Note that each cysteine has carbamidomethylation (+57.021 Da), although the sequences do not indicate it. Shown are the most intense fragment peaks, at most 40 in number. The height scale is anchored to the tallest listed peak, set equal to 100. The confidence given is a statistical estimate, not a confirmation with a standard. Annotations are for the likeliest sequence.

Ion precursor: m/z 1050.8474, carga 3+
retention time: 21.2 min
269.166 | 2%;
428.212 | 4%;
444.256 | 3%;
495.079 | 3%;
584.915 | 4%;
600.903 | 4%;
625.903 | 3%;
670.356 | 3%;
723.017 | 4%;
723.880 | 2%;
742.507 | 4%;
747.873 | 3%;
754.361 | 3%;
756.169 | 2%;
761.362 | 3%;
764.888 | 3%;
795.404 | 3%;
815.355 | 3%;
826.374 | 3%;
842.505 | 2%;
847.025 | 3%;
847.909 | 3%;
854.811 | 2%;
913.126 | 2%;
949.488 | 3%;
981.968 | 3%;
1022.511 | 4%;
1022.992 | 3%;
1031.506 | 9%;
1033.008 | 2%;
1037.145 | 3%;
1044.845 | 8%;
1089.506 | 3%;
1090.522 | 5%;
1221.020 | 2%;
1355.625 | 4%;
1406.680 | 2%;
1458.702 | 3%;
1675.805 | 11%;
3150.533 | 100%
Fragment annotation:
mz,ion
428.21,b5
444.26,y4
761.36,b16++
764.89,y16++
826.37,b9
981.97,b21++
1022.51,b22-H2O++
1022.99,b22-NH3++
1031.51,b22++
1044.85,prec-H2O+++
1089.51,y11
1675.81,b18-H2O
3150.53,prec
Ranking:
- TPAASPDADGDKQPVATAPATVPESASSSPATR (confidence 60%)
Measured neutral mass: 3149.520 Da

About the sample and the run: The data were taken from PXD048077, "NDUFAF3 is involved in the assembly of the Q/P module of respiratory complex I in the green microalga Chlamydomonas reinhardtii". organism=Chlamydomonas reinhardtii. Sample details: material: purified mitochondria; extract: immunoprecipitation eluate. Cleaved with trypsin. The instrument in this experiment was Q Exactive.